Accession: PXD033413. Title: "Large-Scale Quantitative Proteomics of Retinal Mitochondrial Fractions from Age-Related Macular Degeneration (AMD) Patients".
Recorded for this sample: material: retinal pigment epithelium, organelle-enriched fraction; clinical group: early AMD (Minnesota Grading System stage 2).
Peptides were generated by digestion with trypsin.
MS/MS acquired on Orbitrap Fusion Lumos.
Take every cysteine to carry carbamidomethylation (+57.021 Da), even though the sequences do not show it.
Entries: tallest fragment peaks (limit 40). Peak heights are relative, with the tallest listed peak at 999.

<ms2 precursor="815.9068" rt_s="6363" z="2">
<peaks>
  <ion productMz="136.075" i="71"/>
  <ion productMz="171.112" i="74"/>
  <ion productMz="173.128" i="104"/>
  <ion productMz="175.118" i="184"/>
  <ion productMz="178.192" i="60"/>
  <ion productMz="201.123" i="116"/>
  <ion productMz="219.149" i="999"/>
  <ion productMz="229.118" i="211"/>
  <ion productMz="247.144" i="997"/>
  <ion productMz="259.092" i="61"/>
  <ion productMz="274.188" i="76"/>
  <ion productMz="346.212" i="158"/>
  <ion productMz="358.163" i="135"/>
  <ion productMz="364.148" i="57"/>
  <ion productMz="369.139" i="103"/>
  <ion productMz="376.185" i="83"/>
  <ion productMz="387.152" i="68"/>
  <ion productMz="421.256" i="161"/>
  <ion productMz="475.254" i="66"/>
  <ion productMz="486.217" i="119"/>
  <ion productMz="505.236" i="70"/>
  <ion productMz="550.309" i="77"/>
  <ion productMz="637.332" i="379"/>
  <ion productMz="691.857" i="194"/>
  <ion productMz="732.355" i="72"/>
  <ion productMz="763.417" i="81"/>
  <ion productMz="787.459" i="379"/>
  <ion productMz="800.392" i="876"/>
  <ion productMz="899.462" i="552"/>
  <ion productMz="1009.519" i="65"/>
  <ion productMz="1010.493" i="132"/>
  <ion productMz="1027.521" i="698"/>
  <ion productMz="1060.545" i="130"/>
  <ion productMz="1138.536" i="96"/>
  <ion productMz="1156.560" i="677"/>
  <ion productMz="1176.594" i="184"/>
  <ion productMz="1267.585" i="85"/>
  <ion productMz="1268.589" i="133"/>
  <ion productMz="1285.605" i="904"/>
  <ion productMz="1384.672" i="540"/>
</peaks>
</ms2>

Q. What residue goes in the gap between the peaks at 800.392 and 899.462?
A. Measured gap 99.070 versus residue mass 99.068: a match to valine (V).

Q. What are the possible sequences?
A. VFVEEQVYSEFVR
Estimated probability: 99%
Other possibilities: none

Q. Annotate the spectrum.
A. 175.118 y1, 274.188 y2, 421.256 y3, 637.332 y5, 800.392 y6, 899.462 y7, 1027.521 y8, 1156.560 y9, 1285.605 y10, 1384.672 y11, 247.144 b2, 346.212 b3, 475.254 b4, 732.355 b6, 1010.493 y8-NH3, 1267.585 y10-H2O, 1268.589 y10-NH3, 219.149 a2, 201.123 internal VE-CO, 229.118 internal VE, 259.092 internal EE, 358.163 internal VEE, 364.148 internal SEF, 369.139 internal EEQ-H2O, 376.185 internal FVE, 387.152 internal EEQ, 486.217 internal VEEQ, 136.075 immonium Y

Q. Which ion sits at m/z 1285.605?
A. At m/z 1285.605 the ion is y10, which denotes the last 10 residues (EEQVYSEFVR), charge 1+.